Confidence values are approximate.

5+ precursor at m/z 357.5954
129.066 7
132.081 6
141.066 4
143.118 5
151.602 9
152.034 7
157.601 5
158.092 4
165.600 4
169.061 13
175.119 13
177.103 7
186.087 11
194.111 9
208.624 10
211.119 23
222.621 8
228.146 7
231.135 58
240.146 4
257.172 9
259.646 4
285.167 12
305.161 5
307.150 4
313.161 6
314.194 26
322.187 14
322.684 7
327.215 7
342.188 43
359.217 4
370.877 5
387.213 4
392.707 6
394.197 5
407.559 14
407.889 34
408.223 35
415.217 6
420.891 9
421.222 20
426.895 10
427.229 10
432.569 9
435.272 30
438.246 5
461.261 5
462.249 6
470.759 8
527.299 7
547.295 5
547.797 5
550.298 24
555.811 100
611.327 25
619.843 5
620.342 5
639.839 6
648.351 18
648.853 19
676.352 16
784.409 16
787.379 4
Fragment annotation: y1 +R at 175.119 | y2 +F at 322.187 | y3 +I at 435.272 | y4 +D at 550.298 | y6 +PH at 784.409 | y6²⁺ at 392.707 | y7²⁺ +R at 470.759 | y8²⁺ +I at 527.299 | y9²⁺ +G at 555.811 | y9³⁺ at 370.877 | y10²⁺ +Q at 619.843 | y11²⁺ +G at 648.351 | y11³⁺ at 432.569 | b2 +GR[Methyl] at 228.146 | b3 +G at 285.167 | b4 +G at 342.188 | y1-NH3 at 158.092 | y2-NH3 at 305.161 | y7-NH3²⁺ at 462.249 | y9-NH3²⁺ at 547.295 | y10-NH3²⁺ at 611.327 | y11-NH3²⁺ at 639.839 | b2-NH3 at 211.119 | a3 at 257.172 | a4 at 314.194 | internal GQ at 186.087 | internal GIR at 327.215 | y9-NH3²⁺ isotope at 547.797 | y10²⁺ isotope at 620.342 | y11²⁺ isotope at 648.853
Hits:
* GR[Methyl]GGFGQGIRPHDIFR	99%
Theoretical neutral mass: 1782.9390 Da; Intensity explained: 56%; Organism: Homo sapiens; Residues the ladder does not order: G1-R2, P11-H12

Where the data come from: Species: Homo sapiens. Proteolytic enzyme: trypsin. Fragmentation was done with HCD.